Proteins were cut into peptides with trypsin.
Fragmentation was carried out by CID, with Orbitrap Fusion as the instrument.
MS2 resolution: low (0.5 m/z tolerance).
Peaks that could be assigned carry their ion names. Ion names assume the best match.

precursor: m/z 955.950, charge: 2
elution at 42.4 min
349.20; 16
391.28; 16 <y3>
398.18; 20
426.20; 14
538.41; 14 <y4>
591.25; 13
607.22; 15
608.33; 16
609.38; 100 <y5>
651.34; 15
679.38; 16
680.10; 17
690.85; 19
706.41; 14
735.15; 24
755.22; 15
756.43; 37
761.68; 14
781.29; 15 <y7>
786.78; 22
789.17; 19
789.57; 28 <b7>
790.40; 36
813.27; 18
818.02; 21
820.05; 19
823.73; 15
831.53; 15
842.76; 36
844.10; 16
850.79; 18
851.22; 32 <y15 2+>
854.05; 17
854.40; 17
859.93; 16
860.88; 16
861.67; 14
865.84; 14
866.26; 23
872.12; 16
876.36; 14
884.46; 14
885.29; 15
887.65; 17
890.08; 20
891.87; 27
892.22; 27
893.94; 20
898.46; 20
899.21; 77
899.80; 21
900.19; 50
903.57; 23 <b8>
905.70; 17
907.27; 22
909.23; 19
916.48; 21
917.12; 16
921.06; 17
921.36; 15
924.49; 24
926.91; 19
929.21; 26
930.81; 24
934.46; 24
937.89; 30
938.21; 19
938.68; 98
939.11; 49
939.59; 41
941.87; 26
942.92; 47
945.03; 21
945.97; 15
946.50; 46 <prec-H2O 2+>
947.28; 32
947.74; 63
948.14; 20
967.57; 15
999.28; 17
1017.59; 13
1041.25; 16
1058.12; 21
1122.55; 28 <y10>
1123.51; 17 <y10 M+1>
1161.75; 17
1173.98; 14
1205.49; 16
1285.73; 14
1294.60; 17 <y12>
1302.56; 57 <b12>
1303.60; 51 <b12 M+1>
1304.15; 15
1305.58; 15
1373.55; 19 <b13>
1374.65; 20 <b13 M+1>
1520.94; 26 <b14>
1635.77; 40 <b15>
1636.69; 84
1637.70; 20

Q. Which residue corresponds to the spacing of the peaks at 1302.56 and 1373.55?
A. The distance between the peaks is 70.99, which fits the residue mass of alanine (A), 71.04.

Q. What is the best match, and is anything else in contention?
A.
1. LPSYRGDNINGDAFDEK - 0.99

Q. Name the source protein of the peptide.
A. Phospho-2-dehydro-3-deoxyheptonate aldolase 2, chloroplastic (DHS2, Q00218), residues 176 to 192; the same sequence is also encoded elsewhere (other genes: 3).

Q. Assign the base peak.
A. The ion observed at m/z 609.38 is y5. It represents the last 5 residues (AFDEK), charge 1+.

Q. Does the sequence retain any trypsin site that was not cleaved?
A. 1 found, after R5.

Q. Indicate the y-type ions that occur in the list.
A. y3, y4, y5, y7, y10, y12 and y15.